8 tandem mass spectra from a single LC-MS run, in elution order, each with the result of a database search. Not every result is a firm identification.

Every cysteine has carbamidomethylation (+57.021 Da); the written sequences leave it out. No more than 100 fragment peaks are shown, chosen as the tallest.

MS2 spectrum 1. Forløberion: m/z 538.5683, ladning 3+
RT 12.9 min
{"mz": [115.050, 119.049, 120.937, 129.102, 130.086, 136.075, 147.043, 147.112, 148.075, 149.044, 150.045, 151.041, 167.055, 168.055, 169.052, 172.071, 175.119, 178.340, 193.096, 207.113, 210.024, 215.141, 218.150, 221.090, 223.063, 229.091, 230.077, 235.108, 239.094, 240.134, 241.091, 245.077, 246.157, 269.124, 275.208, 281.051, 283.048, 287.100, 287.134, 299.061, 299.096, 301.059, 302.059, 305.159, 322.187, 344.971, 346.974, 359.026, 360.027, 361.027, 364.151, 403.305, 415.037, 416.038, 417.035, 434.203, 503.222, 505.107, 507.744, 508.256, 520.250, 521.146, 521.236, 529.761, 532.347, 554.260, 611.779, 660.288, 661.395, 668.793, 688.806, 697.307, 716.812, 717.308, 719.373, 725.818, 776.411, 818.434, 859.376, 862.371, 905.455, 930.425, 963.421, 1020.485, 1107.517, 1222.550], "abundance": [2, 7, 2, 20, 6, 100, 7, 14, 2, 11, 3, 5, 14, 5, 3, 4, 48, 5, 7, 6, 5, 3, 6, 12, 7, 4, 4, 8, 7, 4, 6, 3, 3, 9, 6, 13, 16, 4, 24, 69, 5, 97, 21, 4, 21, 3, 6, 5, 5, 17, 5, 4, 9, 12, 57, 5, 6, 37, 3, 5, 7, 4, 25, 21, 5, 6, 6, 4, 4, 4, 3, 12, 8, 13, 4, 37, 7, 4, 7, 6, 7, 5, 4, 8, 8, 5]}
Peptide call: YGGNDSDEDEEKKK, 99%
Explained intensity: 32%
Interpreted peaks:
y1-H2O: 129.102
y1-NH3: 130.086
immonium Y: 136.075
y1: 147.112
a2: 193.096
b2: 221.090
internal GGN: 229.091
y2: 275.208
internal GND: 287.100
y5-H2O++: 322.187
y3: 403.305
y4: 532.347
y9++: 554.260
y10++: 611.779
y11-NH3++: 660.288
y5: 661.395
y11++: 668.793
y12-NH3++: 688.806
y12++: 697.307
y13-H2O++: 716.812
y13-NH3++: 717.308
y13++: 725.818
y6: 776.411
y7: 905.455
y8: 1020.485
y9: 1107.517
y10: 1222.550

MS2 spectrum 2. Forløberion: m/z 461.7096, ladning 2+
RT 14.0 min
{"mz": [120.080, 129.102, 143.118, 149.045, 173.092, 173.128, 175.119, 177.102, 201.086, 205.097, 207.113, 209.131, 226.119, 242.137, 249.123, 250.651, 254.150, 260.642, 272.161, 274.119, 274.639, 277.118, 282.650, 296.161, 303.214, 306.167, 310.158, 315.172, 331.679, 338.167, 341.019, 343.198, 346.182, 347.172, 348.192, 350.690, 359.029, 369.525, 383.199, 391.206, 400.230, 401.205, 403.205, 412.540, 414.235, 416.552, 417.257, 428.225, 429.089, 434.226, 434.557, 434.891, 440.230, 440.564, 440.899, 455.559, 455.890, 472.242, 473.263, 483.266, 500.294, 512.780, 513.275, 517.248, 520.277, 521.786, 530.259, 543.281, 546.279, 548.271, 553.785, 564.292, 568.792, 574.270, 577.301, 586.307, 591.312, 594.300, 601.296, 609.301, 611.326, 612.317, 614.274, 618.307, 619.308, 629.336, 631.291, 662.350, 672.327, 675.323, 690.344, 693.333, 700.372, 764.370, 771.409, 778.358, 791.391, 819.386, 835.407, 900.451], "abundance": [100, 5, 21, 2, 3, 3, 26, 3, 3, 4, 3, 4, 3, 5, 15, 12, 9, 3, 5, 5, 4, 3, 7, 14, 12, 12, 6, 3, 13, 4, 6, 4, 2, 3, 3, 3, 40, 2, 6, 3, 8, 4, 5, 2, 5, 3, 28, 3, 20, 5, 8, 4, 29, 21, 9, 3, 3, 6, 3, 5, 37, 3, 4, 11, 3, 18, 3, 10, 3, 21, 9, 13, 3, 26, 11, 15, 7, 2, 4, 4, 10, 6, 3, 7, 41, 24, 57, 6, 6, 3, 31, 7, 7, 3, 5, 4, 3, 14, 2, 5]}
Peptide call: GSFGGGGGGGGR, 99%
Explained intensity: 24%
Interpreted peaks:
immonium F: 120.080
y1: 175.119
b3-H2O: 274.119
y4: 346.182
y5: 403.205
y7: 517.248
y8: 574.270
y9: 631.291
y10: 778.358

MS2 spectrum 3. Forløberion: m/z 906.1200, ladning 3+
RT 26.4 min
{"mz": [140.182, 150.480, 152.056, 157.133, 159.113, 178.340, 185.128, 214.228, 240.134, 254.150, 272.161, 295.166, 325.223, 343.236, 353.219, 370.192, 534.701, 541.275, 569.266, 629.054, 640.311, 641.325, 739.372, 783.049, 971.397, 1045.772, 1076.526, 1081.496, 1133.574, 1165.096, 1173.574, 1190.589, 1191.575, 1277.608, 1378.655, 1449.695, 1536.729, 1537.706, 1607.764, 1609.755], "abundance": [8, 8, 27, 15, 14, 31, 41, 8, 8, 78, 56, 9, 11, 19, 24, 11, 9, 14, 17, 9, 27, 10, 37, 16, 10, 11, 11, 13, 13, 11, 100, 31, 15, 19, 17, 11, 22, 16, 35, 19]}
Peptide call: LASVPSGGGGGVAVASATSGGGGGGGASAAESKK, 90%
Explained intensity: 53%
Interpreted peaks:
a2: 157.133
b2: 185.128
b3-H2O: 254.150
b3: 272.161
b4-H2O: 353.219
y13: 1076.526
y30++: 1173.574
y15: 1190.589
y16: 1277.608
y17: 1378.655
y18: 1449.695
y19: 1536.729
y20: 1607.764

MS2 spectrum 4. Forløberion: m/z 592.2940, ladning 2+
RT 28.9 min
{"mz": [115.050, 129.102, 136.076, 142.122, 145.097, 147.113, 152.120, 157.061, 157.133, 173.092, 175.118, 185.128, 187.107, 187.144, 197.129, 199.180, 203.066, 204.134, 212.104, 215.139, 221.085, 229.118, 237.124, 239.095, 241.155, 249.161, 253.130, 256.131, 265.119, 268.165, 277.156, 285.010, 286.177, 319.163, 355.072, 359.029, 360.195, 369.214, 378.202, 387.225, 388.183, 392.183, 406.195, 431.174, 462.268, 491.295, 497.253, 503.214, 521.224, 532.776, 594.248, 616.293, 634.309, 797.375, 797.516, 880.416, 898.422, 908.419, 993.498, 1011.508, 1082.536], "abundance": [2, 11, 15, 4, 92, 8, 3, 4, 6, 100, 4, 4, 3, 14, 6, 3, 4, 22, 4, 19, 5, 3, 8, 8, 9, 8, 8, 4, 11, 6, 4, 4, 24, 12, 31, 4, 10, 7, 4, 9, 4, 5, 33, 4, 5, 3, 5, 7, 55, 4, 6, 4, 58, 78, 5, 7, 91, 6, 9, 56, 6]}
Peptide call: TALTYIDSDGK, 65% or TAITYIDSDGK, 30%
Interpreted peaks, taking the likeliest candidate:
y1-H2O: 129.102
immonium Y: 136.076
a2: 145.097
y1: 147.113
internal AL-CO: 157.133
b2: 173.092
internal AL: 185.128
y2-NH3: 187.107
internal LT-CO: 187.144
internal LT-H2O: 197.129
internal DS: 203.066
y2: 204.134
internal LT: 215.139
internal ID: 229.118
internal TY-CO: 237.124
internal YI-CO: 249.161
internal TY: 265.119
b3-H2O: 268.165
internal YI: 277.156
b3: 286.177
y3: 319.163
internal LTY-H2O: 360.195
b4-H2O: 369.214
internal LTY: 378.202
b4: 387.225
y4-H2O: 388.183
internal YID: 392.183
y4: 406.195
y9-H2O++: 497.253
y5-H2O: 503.214
y5: 521.224
y10-H2O++: 532.776
y6-H2O: 616.293
y6: 634.309
y7: 797.375
y8-H2O: 880.416
y8: 898.422
y9-H2O: 993.498
y9: 1011.508
y10: 1082.536

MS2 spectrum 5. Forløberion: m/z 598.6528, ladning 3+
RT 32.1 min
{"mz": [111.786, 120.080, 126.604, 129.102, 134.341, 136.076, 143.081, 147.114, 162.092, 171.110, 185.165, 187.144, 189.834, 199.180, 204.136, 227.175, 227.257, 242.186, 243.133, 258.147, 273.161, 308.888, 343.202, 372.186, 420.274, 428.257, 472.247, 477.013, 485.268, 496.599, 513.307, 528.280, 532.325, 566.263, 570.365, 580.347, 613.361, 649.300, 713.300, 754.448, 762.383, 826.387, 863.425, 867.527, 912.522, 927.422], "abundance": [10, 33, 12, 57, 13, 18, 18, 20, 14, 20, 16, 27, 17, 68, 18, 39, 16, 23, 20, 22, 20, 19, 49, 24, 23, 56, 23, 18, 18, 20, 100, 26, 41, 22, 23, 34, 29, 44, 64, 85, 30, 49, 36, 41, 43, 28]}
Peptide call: ILLKGDNITLM[Oxidation]M[Oxidation]NTGK, 99%
Explained intensity: 42%
Interpreted peaks:
y1-H2O: 129.102
y1: 147.114
a2: 199.180
y2: 204.136
b2: 227.175
b10-H2O++: 532.325
y5: 566.263
y6-CH4SO: 649.300
y6: 713.300
b7: 754.448
y7-CH4SO: 762.383
y7: 826.387
b8: 867.527
y8: 927.422

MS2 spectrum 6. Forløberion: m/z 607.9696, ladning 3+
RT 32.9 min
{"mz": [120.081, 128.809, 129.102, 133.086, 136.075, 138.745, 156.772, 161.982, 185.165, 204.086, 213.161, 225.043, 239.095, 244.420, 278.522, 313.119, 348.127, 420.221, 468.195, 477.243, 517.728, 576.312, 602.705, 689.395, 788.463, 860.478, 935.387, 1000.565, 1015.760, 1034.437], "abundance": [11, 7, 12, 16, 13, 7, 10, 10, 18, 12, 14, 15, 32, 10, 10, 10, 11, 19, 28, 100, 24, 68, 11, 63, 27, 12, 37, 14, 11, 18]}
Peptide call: M[Oxidation]DKNSIDDVVLVGGSTR, 90%
Explained intensity: 61%
Interpreted peaks:
internal VL-CO: 185.165
internal VL: 213.161
y4: 420.221
b8++: 468.195
y5: 477.243
b9++: 517.728
y6: 576.312
y7: 689.395
y8: 788.463
b8: 935.387

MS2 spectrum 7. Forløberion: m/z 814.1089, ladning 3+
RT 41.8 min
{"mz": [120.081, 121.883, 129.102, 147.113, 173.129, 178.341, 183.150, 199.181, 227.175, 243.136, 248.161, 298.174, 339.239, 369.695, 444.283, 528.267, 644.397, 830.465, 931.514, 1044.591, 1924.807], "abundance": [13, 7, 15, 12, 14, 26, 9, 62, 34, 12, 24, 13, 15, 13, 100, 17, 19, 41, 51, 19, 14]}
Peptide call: LLEGDPLKIDQSSLTGESLPVTK, 90%
Explained intensity: 82%
Interpreted peaks:
y1-H2O: 129.102
y1: 147.113
a2: 199.181
b2: 227.175
internal LE: 243.136
y2: 248.161
internal SLP: 298.174
internal PLK: 339.239
y4: 444.283
b5: 528.267
y6: 644.397
y8: 830.465
y9: 931.514
y10: 1044.591

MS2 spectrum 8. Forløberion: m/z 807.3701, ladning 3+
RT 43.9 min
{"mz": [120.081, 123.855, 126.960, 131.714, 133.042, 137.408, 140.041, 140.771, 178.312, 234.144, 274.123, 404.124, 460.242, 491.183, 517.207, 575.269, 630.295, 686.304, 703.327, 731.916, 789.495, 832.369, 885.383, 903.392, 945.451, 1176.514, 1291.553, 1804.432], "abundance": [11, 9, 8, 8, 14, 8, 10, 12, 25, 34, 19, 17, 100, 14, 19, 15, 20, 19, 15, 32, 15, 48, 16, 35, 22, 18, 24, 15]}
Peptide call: LCDQISDAILDACLEQDPESK, 99%
Explained intensity: 72%
Interpreted peaks:
immonium C(cam): 133.042
y2: 234.144
b2: 274.123
internal CDQ: 404.124
y4: 460.242
b4: 517.207
y5: 575.269
b5: 630.295
y6-NH3: 686.304
y6: 703.327
y7: 832.369
b8-H2O: 885.383
b8: 903.392
y8: 945.451
y10: 1176.514
y11: 1291.553

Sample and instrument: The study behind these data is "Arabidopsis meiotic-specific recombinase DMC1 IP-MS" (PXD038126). The origin of the sample is Arabidopsis thaliana. The study searched for regulators of the meiotic recombinase DMC1 stability in Arabidopsis by anti-FLAG immunoprecipitation-mass spectrometry of DMC1-FLAG transgenic plants, with empty-vector (FLAG) plants used to remove background interactors. Candidate interactors were analysed for GO enrichment and DMC1 ubiquitination sites were mapped. Anti-FLAG immunoprecipitation; reduction with DTT, acrylamide alkylation, FASP trypsin digestion; nanoLC (EASY-nLC 1200, C18) coupled to Orbitrap Fusion Lumos, HCD data-dependent MS/MS; Proteome Discoverer/Mascot search with lysine ubiquitination. Sample conditions: treatment: anti-FLAG immunoprecipitation. Digested with trypsin. The peptide ions were fragmented by HCD; the mass spectrometer was Orbitrap Fusion Lumos.